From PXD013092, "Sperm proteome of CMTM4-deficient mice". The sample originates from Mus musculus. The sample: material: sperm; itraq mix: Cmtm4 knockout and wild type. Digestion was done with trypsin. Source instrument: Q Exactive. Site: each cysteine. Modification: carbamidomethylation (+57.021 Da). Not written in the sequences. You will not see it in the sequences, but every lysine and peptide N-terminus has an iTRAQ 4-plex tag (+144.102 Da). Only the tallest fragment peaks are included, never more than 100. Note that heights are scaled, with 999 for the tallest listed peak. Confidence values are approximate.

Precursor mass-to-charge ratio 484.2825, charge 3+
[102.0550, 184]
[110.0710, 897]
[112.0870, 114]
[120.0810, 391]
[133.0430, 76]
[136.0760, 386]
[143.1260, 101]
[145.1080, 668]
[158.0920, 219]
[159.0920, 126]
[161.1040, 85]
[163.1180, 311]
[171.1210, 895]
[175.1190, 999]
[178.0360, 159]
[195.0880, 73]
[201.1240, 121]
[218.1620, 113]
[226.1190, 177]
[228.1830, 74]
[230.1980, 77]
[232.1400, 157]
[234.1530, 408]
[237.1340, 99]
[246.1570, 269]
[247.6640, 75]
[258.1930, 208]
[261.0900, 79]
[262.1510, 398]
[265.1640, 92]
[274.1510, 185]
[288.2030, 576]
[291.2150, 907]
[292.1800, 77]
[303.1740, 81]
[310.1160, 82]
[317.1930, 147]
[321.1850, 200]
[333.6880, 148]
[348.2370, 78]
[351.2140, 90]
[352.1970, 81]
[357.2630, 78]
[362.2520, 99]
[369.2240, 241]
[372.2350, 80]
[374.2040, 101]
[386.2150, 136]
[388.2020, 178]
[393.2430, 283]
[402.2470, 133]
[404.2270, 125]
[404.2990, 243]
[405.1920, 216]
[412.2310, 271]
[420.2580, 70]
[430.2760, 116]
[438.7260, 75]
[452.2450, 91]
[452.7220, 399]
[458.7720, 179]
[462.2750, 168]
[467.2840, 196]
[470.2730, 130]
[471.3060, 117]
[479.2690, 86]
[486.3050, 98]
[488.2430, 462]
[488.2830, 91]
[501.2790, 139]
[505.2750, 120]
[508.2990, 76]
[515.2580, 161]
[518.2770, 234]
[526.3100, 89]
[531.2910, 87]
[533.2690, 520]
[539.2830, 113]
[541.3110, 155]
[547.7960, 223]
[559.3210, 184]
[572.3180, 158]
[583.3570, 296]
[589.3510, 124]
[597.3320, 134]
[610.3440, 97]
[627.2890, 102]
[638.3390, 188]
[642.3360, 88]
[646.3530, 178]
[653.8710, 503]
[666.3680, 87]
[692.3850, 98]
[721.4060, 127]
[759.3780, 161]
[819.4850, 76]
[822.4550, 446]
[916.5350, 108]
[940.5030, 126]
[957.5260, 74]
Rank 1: LVHGDIFRPPR
Reliability: confident
Monoisotopic mass: 1449.8327 Da | Explained intensity: 27% | Bond coverage: 6 of 10 | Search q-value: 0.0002 | Protein: Transmembrane 9 superfamily member 2 (Tm9sf2, P58021) | Protein positions: 349-359 | Neutral mass: 1449.826 Da | Order not shown by the fragments: G4-D5, I6-R8
Peak labels:
ion	m/z
imm. H	110.0710
imm. R-NH3	112.0870
imm. F	120.0810
tag ion	145.1080
y(1)-NH3	158.0920
y(1)	175.1190
a(1)	230.1980
b(3)^2	247.6640
b(1)	258.1930
int. HGD	310.1160
b(5)^2	333.6880
y(3)-H2O	351.2140
y(3)-NH3	352.1970
b(2)	357.2630
y(3)	369.2240
y(6)^2	393.2430
y(8)^2	479.2690
y(4)-NH3	508.2990
y(9)-NH3^2	539.2830
y(9)^2	547.7960
y(10)^2	597.3320
b(5)	666.3680
y(8)-NH3	940.5030
y(8)	957.5260